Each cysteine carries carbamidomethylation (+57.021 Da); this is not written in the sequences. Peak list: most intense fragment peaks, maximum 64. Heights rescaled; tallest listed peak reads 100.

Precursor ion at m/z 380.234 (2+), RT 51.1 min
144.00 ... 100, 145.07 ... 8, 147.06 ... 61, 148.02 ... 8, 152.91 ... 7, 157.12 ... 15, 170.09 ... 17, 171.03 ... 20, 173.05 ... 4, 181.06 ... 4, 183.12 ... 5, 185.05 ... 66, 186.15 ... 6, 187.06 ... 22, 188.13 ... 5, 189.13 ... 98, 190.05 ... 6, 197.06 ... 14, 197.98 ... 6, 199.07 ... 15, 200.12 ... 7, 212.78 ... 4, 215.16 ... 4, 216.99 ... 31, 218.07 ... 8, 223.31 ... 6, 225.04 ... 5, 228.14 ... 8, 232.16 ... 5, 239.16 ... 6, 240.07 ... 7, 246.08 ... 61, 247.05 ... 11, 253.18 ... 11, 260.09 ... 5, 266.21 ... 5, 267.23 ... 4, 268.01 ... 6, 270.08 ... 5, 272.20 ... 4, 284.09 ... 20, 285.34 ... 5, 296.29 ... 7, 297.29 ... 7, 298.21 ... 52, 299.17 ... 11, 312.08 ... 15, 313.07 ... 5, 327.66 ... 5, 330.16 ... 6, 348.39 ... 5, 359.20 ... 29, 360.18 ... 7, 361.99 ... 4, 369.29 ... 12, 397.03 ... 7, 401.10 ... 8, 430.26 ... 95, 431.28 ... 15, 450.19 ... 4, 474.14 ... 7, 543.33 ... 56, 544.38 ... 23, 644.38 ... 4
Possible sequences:
1) DTLALVK - high
Molecular formula: C34H62N8O11
Intensity explained: 49%
Bond coverage: 6 of 6
Species: Filifactor alocis
Order taken from the database: none
Assigned peaks: y1 +K (147.06), y2 +V (246.08), y3 +L (359.20), y4 +A (430.26), y5 +L (543.33), y6 +T (644.38), b2 +DT (216.99), b3 +L (330.16), b4 +A (401.10), y2-18 (228.14), b2-18 (199.07), b3-18 (312.08), a2 (189.13), y3+i (360.18), y4+i (431.28), y5+i (544.38)

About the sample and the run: Species of origin: Filifactor alocis. Plate-grown cells (FAA, anaerobic, 3 days) suspended in PBS, digested with PreOmics iST kit; nano-LC C18 (EASY-Spray) 110 min gradient, Orbitrap Fusion DDA, HCD ion trap MS/MS; pooled reference sample for Progenesis label-free quantification. Sample conditions: material: cells; medium: fastidious anaerobe agar; time: 3 days; extract: tryptic digest (PreOmics iST). Proteins were proteolysed with trypsin. Peptides were fragmented with HCD and the spectra were recorded on Orbitrap Fusion. Fragment m/z values are accurate only to about 0.5.